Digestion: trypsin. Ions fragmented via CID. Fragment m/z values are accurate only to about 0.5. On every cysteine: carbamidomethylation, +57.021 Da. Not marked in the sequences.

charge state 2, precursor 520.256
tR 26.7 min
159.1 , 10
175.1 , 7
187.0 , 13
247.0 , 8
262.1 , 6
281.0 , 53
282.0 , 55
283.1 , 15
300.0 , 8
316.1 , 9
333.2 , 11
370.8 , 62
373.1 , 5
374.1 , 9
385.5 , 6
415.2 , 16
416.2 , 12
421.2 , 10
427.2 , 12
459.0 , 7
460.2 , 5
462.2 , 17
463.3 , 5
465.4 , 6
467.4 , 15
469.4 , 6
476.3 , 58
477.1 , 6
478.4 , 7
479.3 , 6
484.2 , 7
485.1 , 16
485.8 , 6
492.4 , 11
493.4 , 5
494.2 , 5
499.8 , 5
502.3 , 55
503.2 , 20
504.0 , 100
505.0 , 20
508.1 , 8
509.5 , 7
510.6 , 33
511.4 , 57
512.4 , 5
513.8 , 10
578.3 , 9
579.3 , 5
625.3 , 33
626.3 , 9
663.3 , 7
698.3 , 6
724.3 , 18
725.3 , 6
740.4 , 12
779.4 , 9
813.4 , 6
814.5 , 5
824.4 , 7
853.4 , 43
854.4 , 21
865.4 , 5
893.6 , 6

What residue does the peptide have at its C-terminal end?
Residue: arginine (R).

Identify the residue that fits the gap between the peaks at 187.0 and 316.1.
The interval measures 129.1 and matches glutamate (E), residue mass 129.0.

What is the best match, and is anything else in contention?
{"SVEVYEASR": "very high"}

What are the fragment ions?
511.4	p-H2O^2
853.4	y7
625.3	y5
854.4	y7 isotope
724.3	y6
462.2	y4
415.2	b4
187.0	b2
427.2	y7^2
333.2	y3
159.1	a2
626.3	y5 isotope
316.1	b3
578.3	b5
175.1	y1
725.3	y6 isotope
262.1	y2
865.4	b8
463.3	y4 isotope

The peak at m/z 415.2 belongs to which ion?
The peak at m/z 415.2 is assigned to b4, which represents the first 4 residues (SVEV), charge 1+.

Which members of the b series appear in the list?
b2, b3, b4, b5 and b8.